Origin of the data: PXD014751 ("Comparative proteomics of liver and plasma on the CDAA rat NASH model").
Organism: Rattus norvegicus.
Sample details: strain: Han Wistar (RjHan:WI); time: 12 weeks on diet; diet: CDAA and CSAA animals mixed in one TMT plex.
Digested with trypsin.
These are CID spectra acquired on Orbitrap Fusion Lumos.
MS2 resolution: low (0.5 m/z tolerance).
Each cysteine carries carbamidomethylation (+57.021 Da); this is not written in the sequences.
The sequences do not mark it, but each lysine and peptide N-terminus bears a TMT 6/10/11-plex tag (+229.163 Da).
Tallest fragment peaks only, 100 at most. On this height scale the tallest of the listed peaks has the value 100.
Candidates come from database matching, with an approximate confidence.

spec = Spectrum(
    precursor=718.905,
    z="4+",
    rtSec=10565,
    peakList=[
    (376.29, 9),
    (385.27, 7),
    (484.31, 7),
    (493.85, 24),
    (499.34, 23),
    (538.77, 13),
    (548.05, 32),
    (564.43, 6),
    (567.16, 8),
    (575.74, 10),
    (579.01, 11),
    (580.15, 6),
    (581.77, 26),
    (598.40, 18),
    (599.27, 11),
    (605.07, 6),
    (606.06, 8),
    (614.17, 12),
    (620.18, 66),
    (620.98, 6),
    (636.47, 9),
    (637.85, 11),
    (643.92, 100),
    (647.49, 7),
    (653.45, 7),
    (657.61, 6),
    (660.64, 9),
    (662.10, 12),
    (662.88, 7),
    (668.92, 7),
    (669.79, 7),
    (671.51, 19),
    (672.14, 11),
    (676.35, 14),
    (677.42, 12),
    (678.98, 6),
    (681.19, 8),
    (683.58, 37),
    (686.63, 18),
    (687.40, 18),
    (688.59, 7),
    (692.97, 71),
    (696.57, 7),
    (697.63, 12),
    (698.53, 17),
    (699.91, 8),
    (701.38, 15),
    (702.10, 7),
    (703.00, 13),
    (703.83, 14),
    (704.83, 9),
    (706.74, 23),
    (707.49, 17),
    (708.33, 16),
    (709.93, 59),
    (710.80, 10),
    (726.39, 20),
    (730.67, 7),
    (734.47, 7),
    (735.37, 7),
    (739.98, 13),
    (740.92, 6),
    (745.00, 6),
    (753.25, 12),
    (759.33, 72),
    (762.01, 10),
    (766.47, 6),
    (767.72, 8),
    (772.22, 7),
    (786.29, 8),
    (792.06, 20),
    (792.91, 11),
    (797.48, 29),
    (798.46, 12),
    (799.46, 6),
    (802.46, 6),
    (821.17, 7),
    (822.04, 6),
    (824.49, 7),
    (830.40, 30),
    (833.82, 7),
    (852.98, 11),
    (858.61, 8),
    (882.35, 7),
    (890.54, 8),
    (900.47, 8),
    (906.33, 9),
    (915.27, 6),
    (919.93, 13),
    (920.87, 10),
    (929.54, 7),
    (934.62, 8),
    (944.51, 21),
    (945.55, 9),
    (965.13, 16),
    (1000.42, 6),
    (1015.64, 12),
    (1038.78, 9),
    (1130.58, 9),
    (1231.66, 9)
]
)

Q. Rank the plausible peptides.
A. TIELLKGQHYTDAFAQVNPLR - high

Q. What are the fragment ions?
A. 385.27 = y3, 499.34 = y4, 548.05 = b10^3, 579.01 = b6^2, 598.40 = y5, 620.18 = b12^3, 643.92 = b13^3, 671.51 = b8^2, 692.97 = b14^3, 726.39 = y6, 739.98 = b9^2, 759.33 = b16^3, 766.47 = y13^2, 797.48 = y7, 798.46 = y7 M+1, 830.40 = y14^2 or b18^3, 929.54 = b12^2, 944.51 = y8, 945.55 = y8 M+1, 965.13 = b13^2, 1015.64 = y9, 1038.78 = b14^2, 1130.58 = y10, 1231.66 = y11

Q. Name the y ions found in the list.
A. y3, y4, y5, y6, y7, y8, y9, y10, y11 and y13.

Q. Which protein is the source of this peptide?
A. glutathione transferase (Gstt3, A0A8I6GKZ0), residues 89 to 109; the same sequence is also encoded elsewhere (other genes: 1).

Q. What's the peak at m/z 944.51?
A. Peak at m/z 944.51, assigned y8: the last 8 residues (FAQVNPLR), charge 1+.